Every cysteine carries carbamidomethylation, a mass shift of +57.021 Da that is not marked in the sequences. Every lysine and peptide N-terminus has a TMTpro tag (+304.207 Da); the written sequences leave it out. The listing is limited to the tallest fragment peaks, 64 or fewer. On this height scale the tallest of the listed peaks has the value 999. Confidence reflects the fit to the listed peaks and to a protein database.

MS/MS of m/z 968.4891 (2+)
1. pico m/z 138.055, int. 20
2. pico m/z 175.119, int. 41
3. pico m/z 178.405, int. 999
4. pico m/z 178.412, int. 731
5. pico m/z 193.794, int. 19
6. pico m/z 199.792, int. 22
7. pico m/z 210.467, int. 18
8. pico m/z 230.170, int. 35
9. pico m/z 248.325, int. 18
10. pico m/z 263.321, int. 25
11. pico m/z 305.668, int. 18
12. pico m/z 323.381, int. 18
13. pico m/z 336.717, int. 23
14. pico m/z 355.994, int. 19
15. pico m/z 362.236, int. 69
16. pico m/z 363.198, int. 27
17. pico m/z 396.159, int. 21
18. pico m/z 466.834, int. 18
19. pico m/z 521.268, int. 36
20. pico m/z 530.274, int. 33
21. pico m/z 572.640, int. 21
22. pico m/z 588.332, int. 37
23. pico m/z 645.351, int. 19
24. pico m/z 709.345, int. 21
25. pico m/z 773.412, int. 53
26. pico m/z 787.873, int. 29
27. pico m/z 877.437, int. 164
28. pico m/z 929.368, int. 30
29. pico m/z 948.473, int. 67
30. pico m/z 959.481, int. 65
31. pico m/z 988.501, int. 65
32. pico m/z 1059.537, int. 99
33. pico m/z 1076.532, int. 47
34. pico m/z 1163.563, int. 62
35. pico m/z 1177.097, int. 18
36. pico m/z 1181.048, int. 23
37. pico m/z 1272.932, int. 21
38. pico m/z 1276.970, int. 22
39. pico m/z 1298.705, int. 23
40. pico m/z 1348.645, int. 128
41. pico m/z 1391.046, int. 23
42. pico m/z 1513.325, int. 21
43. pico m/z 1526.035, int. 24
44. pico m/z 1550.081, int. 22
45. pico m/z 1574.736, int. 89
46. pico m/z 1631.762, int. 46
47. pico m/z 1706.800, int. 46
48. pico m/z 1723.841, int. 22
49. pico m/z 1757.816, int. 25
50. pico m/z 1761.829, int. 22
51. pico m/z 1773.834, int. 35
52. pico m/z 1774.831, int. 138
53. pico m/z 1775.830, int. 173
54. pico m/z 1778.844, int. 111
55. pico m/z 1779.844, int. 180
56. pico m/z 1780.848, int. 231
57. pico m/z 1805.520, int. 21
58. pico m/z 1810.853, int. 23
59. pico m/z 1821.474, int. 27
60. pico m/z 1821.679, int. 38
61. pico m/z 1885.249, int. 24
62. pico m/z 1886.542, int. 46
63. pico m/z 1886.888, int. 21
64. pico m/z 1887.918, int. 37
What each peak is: 175.119 [y1+ +R]; 363.198 [y3+ +ST]; 521.268 [y5+ +SA]; 709.345 [y7+ +ST]; 877.437 [y9+ +PA]; 948.473 [y10+ +A]; 1076.532 [y11+ +Q]; 1163.563 [y12+ +S]; 1348.645 [y14+ +GQ]; 1574.736 [y16+ +PE]; 787.873 [y16++]; 362.236 [b1+ +G]; 588.332 [b3+ +PE]; 645.351 [b4+ +G]; 773.412 [b5+ +Q]; 988.501 [b7+ +SQ]; 1059.537 [b8+ +A]; 959.481 [p-H2O++]
Plausible peptides:
1) GPEGQSQAPASTSASTR - 0.99
Elemental formula: C72[13C]7H131N23[15N]2O31; Calculated monoisotopic mass: 1934.9618 Da; Mass error: +0.9 ppm; Intensity explained: 24%; Bonds covered: 11 of 16; Protein: A-kinase anchor protein 13 (AKAP13, Q12802); Location: 2756-2772; Organism: Homo sapiens; Precursor neutral mass: 1934.964 Da

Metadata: The specimen is from Homo sapiens. Experimental condition: strain: HCT116; material: cell lysate; extract: soluble fraction after 48-58 °C heat gradient; multiplexed treatments: water control, O-acetyl-ADP-ribose, ADP-ribose, nicotinamide, NAD, AMP (1 mM each). The digesting enzyme was trypsin. Fragment spectra were generated by HCD and measured on Orbitrap Fusion Lumos.